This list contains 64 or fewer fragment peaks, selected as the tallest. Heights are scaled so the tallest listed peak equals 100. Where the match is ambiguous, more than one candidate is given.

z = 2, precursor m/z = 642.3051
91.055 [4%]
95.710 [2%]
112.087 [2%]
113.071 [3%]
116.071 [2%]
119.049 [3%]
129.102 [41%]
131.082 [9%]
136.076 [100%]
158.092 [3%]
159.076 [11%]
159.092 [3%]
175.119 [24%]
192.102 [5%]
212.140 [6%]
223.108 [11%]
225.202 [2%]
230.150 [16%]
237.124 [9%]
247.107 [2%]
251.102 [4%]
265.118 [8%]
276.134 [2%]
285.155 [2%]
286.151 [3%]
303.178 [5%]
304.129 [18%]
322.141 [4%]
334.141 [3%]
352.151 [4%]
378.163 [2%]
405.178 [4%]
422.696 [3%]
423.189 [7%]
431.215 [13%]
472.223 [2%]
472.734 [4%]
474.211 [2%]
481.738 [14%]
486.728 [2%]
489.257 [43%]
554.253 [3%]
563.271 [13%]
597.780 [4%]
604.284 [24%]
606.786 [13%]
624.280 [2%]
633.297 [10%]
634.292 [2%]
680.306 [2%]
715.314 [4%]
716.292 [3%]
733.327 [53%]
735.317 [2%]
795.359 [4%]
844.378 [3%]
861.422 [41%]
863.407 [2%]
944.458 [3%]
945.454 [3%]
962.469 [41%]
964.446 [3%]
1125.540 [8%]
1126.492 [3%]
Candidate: ASYTKEDWQR
Reliability: very strong, 99%
Formula: C56H82N16O19; Precursor mass error: +1.1 ppm; Matched intensity: 84%; Bonds covered: 9 of 9; Protein match: MerR family transcriptional regulator (OGH68_20370, A0ABY6ICW9)
Assignments: {"112.087": "imm R-NH3", "131.082": "a2", "136.076": "imm Y", "158.092": "y1-NH3", "159.076": "b2", "159.092": "imm W", "175.119": "y1", "212.140": "TK-H2O internal", "223.108": "SY-CO internal", "230.150": "TK internal", "237.124": "YT-CO internal", "247.107": "YT-H2O internal", "251.102": "SY internal", "265.118": "YT internal", "286.151": "y2-NH3", "303.178": "y2", "304.129": "b3-H2O", "322.141": "b3", "334.141": "SYT-H2O internal", "352.151": "SYT internal", "405.178": "b4-H2O", "423.189": "b4", "431.215": "y6^2+", "472.734": "y7-H2O^2+", "481.738": "y7^2+", "489.257": "y3", "563.271": "y8^2+", "597.780": "y9-H2O^2+", "604.284": "y4", "606.786": "y9^2+", "633.297": "precursor-H2O^2+", "715.314": "y5-H2O", "733.327": "y5", "795.359": "b7", "861.422": "y6", "944.458": "y7-H2O", "945.454": "y7-H2O M+1", "962.469": "y7", "1125.540": "y8"}

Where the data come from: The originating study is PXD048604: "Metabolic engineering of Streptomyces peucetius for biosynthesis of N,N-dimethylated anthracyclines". The material is from Streptomyces peucetius subsp. caesius. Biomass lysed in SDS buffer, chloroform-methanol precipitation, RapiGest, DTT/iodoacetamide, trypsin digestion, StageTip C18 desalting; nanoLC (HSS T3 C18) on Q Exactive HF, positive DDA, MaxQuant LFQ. Cleavage enzyme: trypsin. The instrument was Q Exactive HF, and the fragmentation method was HCD.